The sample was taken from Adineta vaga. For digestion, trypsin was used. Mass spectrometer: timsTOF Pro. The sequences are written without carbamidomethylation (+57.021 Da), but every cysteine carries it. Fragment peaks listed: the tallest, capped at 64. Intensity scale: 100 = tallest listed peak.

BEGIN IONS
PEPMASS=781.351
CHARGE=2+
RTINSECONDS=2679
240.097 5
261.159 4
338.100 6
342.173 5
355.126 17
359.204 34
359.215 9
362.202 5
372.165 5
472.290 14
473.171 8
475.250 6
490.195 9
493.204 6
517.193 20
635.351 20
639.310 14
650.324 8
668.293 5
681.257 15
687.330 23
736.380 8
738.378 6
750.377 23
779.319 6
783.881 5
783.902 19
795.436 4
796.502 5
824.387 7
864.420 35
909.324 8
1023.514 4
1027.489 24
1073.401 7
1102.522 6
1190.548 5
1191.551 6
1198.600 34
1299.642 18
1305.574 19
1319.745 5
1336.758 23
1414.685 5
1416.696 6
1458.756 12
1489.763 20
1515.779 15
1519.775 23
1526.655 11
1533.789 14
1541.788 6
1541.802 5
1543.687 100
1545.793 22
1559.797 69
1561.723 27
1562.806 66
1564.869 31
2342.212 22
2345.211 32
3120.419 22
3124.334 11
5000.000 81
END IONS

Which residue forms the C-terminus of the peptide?
R, that is, arginine.

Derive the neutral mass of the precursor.
1560.687 Da, i.e. (m/z − 1.00728) × 2.

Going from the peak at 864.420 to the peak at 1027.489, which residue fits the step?
For a gap of 163.069, the match is tyrosine (Y), with residue mass 163.063.

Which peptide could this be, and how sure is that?
QQDYYNDYLPSR
Match confidence: confident

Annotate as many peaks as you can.
240.097 (b2-NH3); 342.173 (y3-NH3); 355.126 (b3-NH3); 359.204 (y3); 472.290 (y4); 635.351 (y5); 681.257 (b5-NH3); 750.377 (y6); 864.420 (y7); 1027.489 (y8); 1190.548 (y9); 1191.551 (y9 13C); 1305.574 (y10)

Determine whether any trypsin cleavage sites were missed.
No site was missed.